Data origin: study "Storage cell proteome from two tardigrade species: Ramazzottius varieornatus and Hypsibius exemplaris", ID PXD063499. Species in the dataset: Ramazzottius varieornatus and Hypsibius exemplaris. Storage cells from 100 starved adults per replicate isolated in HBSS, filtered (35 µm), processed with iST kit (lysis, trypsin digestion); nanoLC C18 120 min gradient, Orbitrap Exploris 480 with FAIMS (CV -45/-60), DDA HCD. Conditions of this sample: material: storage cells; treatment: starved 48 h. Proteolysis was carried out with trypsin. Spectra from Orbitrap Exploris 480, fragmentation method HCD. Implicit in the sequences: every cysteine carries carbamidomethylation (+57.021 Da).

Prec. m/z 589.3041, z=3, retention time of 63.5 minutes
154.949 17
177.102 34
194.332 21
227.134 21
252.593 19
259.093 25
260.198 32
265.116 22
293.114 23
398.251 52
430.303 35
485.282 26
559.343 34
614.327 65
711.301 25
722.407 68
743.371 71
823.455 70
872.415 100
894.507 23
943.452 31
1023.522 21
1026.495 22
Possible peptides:
1) RIQSEEEATYEGILK	99%
Mods: none
Formula: C76H124N20O28
Error: +0.6 ppm
Species: Hypsibius exemplaris
Precursor neutral mass: 1764.890 Da
Residues the ladder does not order: R1-Q3, G12-I13, L14-K15
Ions assigned:
154.949 17 unassigned
177.102 34 unassigned
194.332 21 unassigned
227.134 21 unassigned
252.593 19 unassigned
259.093 25 internal EE
260.198 32 y_2
265.116 22 internal TY
293.114 23 internal YE
398.251 52 b_3
430.303 35 y_4
485.282 26 b_4
559.343 34 y_5
614.327 65 b_5
711.301 25 unassigned
722.407 68 y_6
743.371 71 b_6
823.455 70 y_7
872.415 100 b_7
894.507 23 y_8
943.452 31 b_8
1023.522 21 y_9
1026.495 22 b_9-18